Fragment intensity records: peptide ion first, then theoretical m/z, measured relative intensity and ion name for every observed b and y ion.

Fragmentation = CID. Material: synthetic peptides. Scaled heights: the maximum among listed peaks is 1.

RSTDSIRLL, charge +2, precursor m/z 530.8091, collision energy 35
929.516 | 0.01 (b8); 904.510 | 0.15 (y8); 817.478 | 0.07 (y7); 816.432 | 0.01 (b7); 716.430 | 0.04 (y6); 660.331 | 0.15 (b6); 601.403 | 1.00 (y5); 547.247 | 0.13 (b5)
514.371 | 0.08 (y4); 460.215 | 0.97 (b4); 452.759 | 0.01 (y8^2); 409.243 | 0.63 (y7^2); 358.719 | 0.02 (y6^2); 345.188 | 0.02 (b3); 330.669 | 0.01 (b6^2); 301.205 | 0.01 (y5^2)
257.689 | 0.01 (y4^2); 230.611 | 0.01 (b4^2)

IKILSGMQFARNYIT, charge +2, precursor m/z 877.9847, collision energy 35
1641.878 | 0.01 (y14); 1635.904 | 0.01 (b14); 1522.820 | 0.01 (b13); 1513.783 | 0.09 (y13); 1400.699 | 0.11 (y12); 1359.757 | 0.02 (b12); 1287.615 | 0.18 (y11); 1245.714 | 0.06 (b11)
1200.583 | 0.14 (y10); 1143.562 | 0.04 (y9); 1089.613 | 0.07 (b10); 1018.575 | 0.04 (b9); 1012.521 | 0.08 (y8); 884.462 | 0.06 (y7); 871.507 | 0.01 (b8); 821.443 | 0.05 (y14^2)
761.914 | 1.00 (b13^2); 757.395 | 0.01 (y13^2); 743.448 | 0.05 (b7); 737.394 | 0.09 (y6); 680.382 | 0.09 (b12^2); 666.357 | 0.11 (y5); 644.311 | 0.01 (y11^2); 623.360 | 0.03 (b11^2)
612.408 | 0.02 (b6); 572.284 | 0.01 (y9^2); 555.386 | 0.03 (b5); 545.310 | 0.01 (b10^2); 510.256 | 0.01 (y4); 468.354 | 0.03 (b4); 442.735 | 0.01 (y7^2); 436.257 | 0.01 (b8^2)
396.213 | 0.01 (y3); 372.228 | 0.01 (b7^2); 355.270 | 0.05 (b3)

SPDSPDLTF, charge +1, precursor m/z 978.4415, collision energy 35
891.409 | 0.11 (y8); 813.362 | 1.00 (b8); 794.357 | 0.07 (y7); 712.315 | 0.80 (b7); 679.330 | 0.32 (y6); 599.231 | 0.20 (b6); 592.298 | 0.88 (y5); 495.245 | 0.02 (y4)
484.204 | 0.03 (b5); 387.151 | 0.08 (b4); 380.218 | 0.02 (y3); 300.119 | 0.07 (b3)

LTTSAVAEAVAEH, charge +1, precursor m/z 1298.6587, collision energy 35
1185.575 | 0.06 (y12); 1143.589 | 0.88 (b12); 1084.527 | 0.49 (y11); 1014.547 | 0.74 (b11); 983.479 | 0.15 (y10); 943.509 | 1.00 (b10); 896.447 | 0.17 (y9); 844.441 | 0.92 (b9)
825.410 | 0.27 (y8); 773.404 | 0.38 (b8); 726.342 | 0.89 (y7); 655.305 | 0.33 (y6); 644.361 | 0.22 (b7); 573.324 | 0.09 (b6); 526.262 | 0.67 (y5); 474.256 | 0.01 (b5)
455.225 | 0.20 (y4); 403.219 | 0.03 (b4)

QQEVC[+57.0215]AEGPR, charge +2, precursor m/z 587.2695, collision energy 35
1045.473 | 0.01 (y9); 999.420 | 0.01 (b9); 917.415 | 0.13 (y8); 902.367 | 0.01 (b8); 845.346 | 0.02 (b7); 788.372 | 0.20 (y7); 716.303 | 0.01 (b6); 689.304 | 1.00 (y6)
645.266 | 0.01 (b5); 529.273 | 0.44 (y5); 523.240 | 0.01 (y9^2); 485.235 | 0.05 (b4); 459.211 | 0.08 (y8^2); 458.236 | 0.21 (y4); 394.690 | 0.03 (y7^2); 386.167 | 0.02 (b3)
345.155 | 0.01 (y6^2); 329.193 | 0.44 (y3); 272.172 | 0.06 (y2); 257.124 | 0.03 (b2); 175.119 | 0.01 (y1)

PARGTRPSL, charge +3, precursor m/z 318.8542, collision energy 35
630.357 | 0.01 (y6); 573.336 | 0.01 (y5); 483.267 | 0.01 (b5); 472.288 | 0.01 (y4); 429.251 | 1.00 (y8^2); 412.230 | 0.37 (b8^2); 393.733 | 0.10 (y7^2); 382.220 | 0.01 (b4)
368.714 | 0.02 (b7^2); 325.198 | 0.01 (b3); 315.682 | 0.01 (y6^2); 287.171 | 0.01 (y5^2); 242.137 | 0.01 (b5^2); 219.134 | 0.02 (y2); 191.614 | 0.01 (b4^2); 169.097 | 0.01 (b2)
163.103 | 0.01 (b3^2); 132.102 | 0.04 (y1)

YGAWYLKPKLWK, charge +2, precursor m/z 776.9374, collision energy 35
1406.762 | 0.20 (b11); 1389.804 | 0.01 (y11); 1332.783 | 0.01 (y10); 1261.746 | 0.08 (y9); 1220.683 | 0.28 (b10); 1107.599 | 0.13 (b9); 1075.666 | 0.69 (y8); 979.504 | 0.02 (b8)
912.603 | 0.71 (y7); 882.451 | 0.14 (b7); 799.519 | 0.56 (y6); 754.356 | 0.49 (b6); 703.885 | 0.15 (b11^2); 695.406 | 0.24 (y11^2); 671.424 | 1.00 (y5); 666.895 | 0.28 (y10^2)
641.272 | 0.30 (b5); 631.376 | 0.53 (y9^2); 610.845 | 0.04 (b10^2); 574.371 | 0.04 (y4); 554.303 | 0.01 (b9^2); 490.255 | 0.01 (b8^2); 478.208 | 0.24 (b4); 446.276 | 0.14 (y3)
441.729 | 0.01 (b7^2); 400.263 | 0.01 (y6^2); 333.192 | 0.21 (y2); 292.129 | 0.10 (b3); 221.092 | 0.03 (b2)

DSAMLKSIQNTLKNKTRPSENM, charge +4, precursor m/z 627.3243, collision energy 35
1430.767 | 0.01 (b13); 1317.694 | 0.01 (y11); 1302.672 | 0.01 (b12); 1189.588 | 0.01 (b11); 1088.541 | 0.01 (b10); 1076.515 | 0.02 (y9); 1057.573 | 0.01 (b19^2); 1051.573 | 0.01 (y18^2)
995.031 | 0.04 (y17^2); 974.498 | 0.02 (b9); 965.531 | 0.04 (b17^2); 962.472 | 0.01 (y8); 930.983 | 0.08 (y16^2); 887.480 | 0.03 (b16^2); 887.467 | 0.03 (y15^2); 846.439 | 0.07 (b8)
836.956 | 0.14 (b15^2); 834.377 | 0.05 (y7); 830.925 | 0.13 (y14^2); 786.413 | 0.02 (b21^3); 772.909 | 0.10 (b14^2); 766.896 | 0.53 (y13^2); 748.399 | 1.00 (b20^3); 733.355 | 0.15 (b7)
733.330 | 0.15 (y6); 709.875 | 0.16 (y12^2); 705.384 | 0.05 (b19^3); 663.690 | 0.27 (y17^3); 659.351 | 0.14 (y11^2); 651.840 | 0.10 (b12^2); 646.323 | 0.07 (b6); 644.023 | 0.19 (b17^3)
620.991 | 0.02 (y16^3); 602.809 | 0.17 (y10^2); 595.298 | 0.24 (b11^2); 591.989 | 0.08 (b16^3); 591.981 | 0.08 (y15^3); 577.229 | 0.49 (y5); 558.307 | 0.02 (b15^3); 544.774 | 0.06 (b10^2)
538.761 | 0.07 (y9^2); 518.228 | 0.11 (b5); 511.600 | 0.05 (y13^3); 487.752 | 0.02 (b9^2); 480.176 | 0.08 (y4); 473.586 | 0.02 (y12^3); 423.723 | 0.02 (b8^2); 417.692 | 0.03 (y7^2)
405.144 | 0.10 (b4); 402.208 | 0.01 (y10^3); 393.144 | 0.01 (y3); 367.181 | 0.01 (b7^2); 367.169 | 0.01 (y6^2); 274.103 | 0.11 (b3); 264.101 | 0.05 (y2); 203.066 | 0.09 (b2)

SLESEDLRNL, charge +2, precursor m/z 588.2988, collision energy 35
1088.558 | 0.01 (y9); 1044.496 | 0.11 (b9); 975.474 | 0.77 (y8); 930.453 | 0.70 (b8); 846.432 | 1.00 (y7); 774.352 | 0.20 (b7); 759.400 | 0.30 (y6); 661.268 | 0.15 (b6)
630.357 | 0.56 (y5); 546.241 | 0.18 (b5); 522.751 | 0.40 (b9^2); 515.330 | 0.35 (y4); 488.241 | 0.56 (y8^2); 465.730 | 0.12 (b8^2); 417.198 | 0.11 (b4); 402.246 | 0.73 (y3)
380.203 | 0.01 (y6^2); 330.166 | 0.25 (b3); 246.145 | 0.23 (y2); 201.123 | 0.32 (b2)

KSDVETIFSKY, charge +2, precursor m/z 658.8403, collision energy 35
1188.578 | 0.59 (y10); 1135.599 | 0.21 (b10); 1101.546 | 0.20 (y9); 1007.504 | 1.00 (b9); 986.519 | 0.18 (y8); 920.472 | 0.93 (b8); 887.451 | 0.24 (y7); 773.404 | 0.67 (b7)
758.408 | 0.24 (y6); 660.320 | 0.01 (b6); 568.303 | 0.25 (b10^2); 559.272 | 0.43 (b5); 551.277 | 0.01 (y9^2); 544.277 | 0.45 (y4); 504.256 | 0.02 (b9^2); 444.229 | 0.01 (y7^2)
430.230 | 0.11 (b4); 397.208 | 0.24 (y3); 387.206 | 0.01 (b7^2); 331.161 | 0.11 (b3); 329.184 | 0.01 (y5^2); 310.176 | 0.22 (y2); 280.140 | 0.01 (b5^2); 216.134 | 0.32 (b2)
182.081 | 0.01 (y1)

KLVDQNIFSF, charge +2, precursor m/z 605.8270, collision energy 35
1082.552 | 0.01 (y9); 1045.568 | 0.38 (b9); 969.468 | 0.02 (y8); 958.536 | 1.00 (b8); 870.399 | 0.12 (y7); 811.467 | 0.73 (b7); 755.372 | 0.03 (y6); 698.383 | 0.08 (b6)
627.314 | 0.06 (y5); 584.340 | 0.11 (b5); 523.287 | 0.59 (b9^2); 513.271 | 0.04 (y4); 479.771 | 0.06 (b8^2); 456.282 | 0.06 (b4); 406.237 | 0.03 (b7^2); 400.187 | 0.33 (y3)
349.695 | 0.01 (b6^2); 341.255 | 0.13 (b3); 253.118 | 0.51 (y2); 242.186 | 0.02 (b2); 166.086 | 0.01 (y1)

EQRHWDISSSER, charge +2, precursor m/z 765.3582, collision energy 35
1400.667 | 0.01 (y11); 1355.597 | 0.12 (b11); 1226.555 | 0.01 (b10); 1139.523 | 0.01 (b9); 1116.507 | 0.19 (y9); 1052.491 | 0.01 (b8); 979.448 | 0.08 (y8); 965.459 | 0.04 (b7)
852.375 | 0.77 (b6); 793.369 | 0.07 (y7); 737.348 | 0.12 (b5); 700.837 | 0.87 (y11^2); 678.342 | 1.00 (y6); 678.302 | 1.00 (b11^2); 636.808 | 0.09 (y10^2); 613.781 | 0.01 (b10^2)
570.265 | 0.01 (b9^2); 565.258 | 0.07 (y5); 558.757 | 0.04 (y9^2); 551.268 | 0.01 (b4); 526.749 | 0.01 (b8^2); 490.228 | 0.01 (y8^2); 478.226 | 0.03 (y4); 414.210 | 0.05 (b3)
397.188 | 0.01 (y7^2); 391.194 | 0.01 (y3); 339.674 | 0.01 (y6^2); 304.162 | 0.01 (y2); 258.108 | 0.01 (b2)